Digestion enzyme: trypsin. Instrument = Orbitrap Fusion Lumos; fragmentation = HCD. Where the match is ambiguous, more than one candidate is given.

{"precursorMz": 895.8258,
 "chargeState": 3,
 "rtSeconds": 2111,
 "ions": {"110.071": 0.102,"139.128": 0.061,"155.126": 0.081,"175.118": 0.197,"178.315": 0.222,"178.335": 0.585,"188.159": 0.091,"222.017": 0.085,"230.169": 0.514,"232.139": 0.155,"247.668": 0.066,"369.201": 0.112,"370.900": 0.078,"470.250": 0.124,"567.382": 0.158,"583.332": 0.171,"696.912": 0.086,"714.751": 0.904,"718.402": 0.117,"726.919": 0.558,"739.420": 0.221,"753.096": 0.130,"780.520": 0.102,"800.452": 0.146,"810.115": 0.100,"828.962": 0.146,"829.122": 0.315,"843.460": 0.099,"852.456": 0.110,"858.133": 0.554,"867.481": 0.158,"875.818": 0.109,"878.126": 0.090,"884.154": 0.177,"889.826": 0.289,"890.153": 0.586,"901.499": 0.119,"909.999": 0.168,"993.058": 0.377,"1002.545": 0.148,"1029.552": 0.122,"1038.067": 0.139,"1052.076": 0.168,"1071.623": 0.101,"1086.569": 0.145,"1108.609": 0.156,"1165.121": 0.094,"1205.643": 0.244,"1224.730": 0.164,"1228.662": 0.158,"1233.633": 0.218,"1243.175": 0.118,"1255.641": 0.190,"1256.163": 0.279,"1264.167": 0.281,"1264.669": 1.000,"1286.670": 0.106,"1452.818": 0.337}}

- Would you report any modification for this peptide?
  Yes, it has a TMT 6/10/11-plex tag on K7 and a TMT 6/10/11-plex tag on K13.

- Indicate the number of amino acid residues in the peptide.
  The peptide has 21 residues.

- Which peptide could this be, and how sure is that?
  ISGGNDK(+229.16)QGFPMK(+229.16)QGVLTHGR (prob. 99%)

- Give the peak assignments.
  {"175.118": "y1", "232.139": "y2", "369.201": "y3", "470.250": "y4", "583.332": "y5", "739.420": "y7", "867.481": "y8", "1224.730": "y9", "1452.818": "y11", "726.919": "y11²⁺", "800.452": "y12²⁺", "828.962": "y13²⁺", "1071.623": "y15²⁺", "810.115": "y18³⁺", "1243.175": "y19²⁺", "829.122": "y19³⁺", "1286.670": "y20²⁺", "858.133": "y20³⁺", "901.499": "b7", "1029.552": "b8", "1086.569": "b9", "1233.633": "b10", "909.999": "b13²⁺", "1002.545": "b15²⁺", "1052.076": "b16²⁺", "1108.609": "b17²⁺", "1256.163": "b20²⁺", "718.402": "y11-NH3²⁺", "1205.643": "y18-H2O²⁺", "889.826": "prec-H2O³⁺", "890.153": "prec-NH3³⁺", "110.071": "immonium H", "230.169": "cleaved tag"}